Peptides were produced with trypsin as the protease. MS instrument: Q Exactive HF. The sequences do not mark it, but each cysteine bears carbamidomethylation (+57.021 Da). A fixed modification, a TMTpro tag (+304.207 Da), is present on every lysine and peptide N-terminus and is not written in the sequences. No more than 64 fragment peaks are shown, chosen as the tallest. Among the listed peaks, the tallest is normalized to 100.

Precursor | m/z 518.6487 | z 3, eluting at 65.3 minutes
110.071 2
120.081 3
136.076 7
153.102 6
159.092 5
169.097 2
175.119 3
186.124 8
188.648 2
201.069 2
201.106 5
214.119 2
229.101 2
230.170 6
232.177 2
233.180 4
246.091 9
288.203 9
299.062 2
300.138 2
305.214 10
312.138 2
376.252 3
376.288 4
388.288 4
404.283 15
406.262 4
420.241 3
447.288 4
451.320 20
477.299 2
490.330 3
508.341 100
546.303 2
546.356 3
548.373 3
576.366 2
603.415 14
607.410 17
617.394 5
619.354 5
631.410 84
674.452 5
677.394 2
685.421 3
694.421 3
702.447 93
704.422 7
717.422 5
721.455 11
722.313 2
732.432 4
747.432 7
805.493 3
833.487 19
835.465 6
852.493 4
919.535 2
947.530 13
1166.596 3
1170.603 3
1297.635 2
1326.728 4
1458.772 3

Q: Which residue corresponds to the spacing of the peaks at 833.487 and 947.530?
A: The gap is 114.043, which matches asparagine (N), residue mass 114.043.

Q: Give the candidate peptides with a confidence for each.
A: VNLAMNVGK
Posterior probability: 99%

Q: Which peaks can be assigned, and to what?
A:
  508.341 y2
  702.447 b4
  631.410 b3
  451.320 y1
  833.487 b5
  607.410 y3
  404.283 b1
  603.415 a3
  947.530 b6
  721.455 y4
  305.214 tag ion
  246.091 internal MN
  186.124 internal NV-CO
  704.422 y4-NH3
  835.465 y5-NH3
  674.452 a4
  852.493 y5
  376.288 a1
  805.493 a5
  490.330 a2
  685.421 b4-NH3
  214.119 internal NV
  919.535 a6

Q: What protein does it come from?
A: Pyruvate kinase PKM (Pkm, P11980), residues 490 to 498; it is shared, with other genes numbering 2.

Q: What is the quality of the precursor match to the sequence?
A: The calculated m/z equals 518.6492; accordingly, the error equals -0.9 ppm.